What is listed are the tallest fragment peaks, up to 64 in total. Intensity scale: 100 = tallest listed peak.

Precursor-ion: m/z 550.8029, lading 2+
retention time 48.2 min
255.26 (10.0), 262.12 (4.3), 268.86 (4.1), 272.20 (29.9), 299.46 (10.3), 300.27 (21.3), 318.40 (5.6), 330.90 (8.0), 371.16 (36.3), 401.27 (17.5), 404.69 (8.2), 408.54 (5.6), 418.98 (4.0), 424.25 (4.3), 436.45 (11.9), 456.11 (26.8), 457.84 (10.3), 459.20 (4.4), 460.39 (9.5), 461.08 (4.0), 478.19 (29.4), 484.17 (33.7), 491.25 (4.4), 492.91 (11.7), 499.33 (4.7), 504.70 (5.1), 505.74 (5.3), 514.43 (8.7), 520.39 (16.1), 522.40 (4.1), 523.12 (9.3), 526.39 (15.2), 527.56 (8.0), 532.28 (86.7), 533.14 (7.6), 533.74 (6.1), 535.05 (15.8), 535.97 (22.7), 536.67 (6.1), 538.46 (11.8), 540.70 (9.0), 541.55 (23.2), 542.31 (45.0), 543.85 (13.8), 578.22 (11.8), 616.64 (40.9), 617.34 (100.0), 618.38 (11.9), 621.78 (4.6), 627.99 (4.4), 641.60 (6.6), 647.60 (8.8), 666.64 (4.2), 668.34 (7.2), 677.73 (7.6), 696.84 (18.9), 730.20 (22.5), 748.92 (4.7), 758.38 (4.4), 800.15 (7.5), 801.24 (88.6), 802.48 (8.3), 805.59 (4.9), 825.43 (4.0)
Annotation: 520.39 [y4] | 617.34 [y5] | 730.20 [y6] | 801.24 [y7] | 401.27 [y7 2+] | 457.84 [y8 2+] | 300.27 [b2] | 371.16 [b3] | 484.17 [b4] | 272.20 [a2] | 618.38 [y5 isotope]
Ranking:
1) WLAIPDHSR(+6) (99%)
Elemental formula: C44[13C]6H75N15O13; Precursor mass error: +3.8 ppm; Share of listed intensity explained: 38%; Bond coverage: 5 of 8; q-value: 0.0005; Protein match: Enoyl-CoA delta isomerase 1, mitochondrial (Eci1, P42125); Location: 230-238; Observed mass: 1099.591 Da

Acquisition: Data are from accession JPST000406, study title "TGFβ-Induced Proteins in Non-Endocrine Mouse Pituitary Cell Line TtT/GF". The sample was sourced from Mus musculus. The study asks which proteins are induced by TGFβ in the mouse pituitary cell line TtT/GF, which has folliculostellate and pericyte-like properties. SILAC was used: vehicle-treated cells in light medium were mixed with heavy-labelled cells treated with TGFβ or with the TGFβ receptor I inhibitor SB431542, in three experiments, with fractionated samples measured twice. Sample details: strain: TtT/GF; material: cultured cells; silac mix: vehicle (light) and SB431542 TGFβ receptor I inhibitor (heavy); fraction: fraction 15. The digest was prepared with trypsin. Data acquired on LTQ Orbitrap. Fragment tolerance: 0.5 m/z.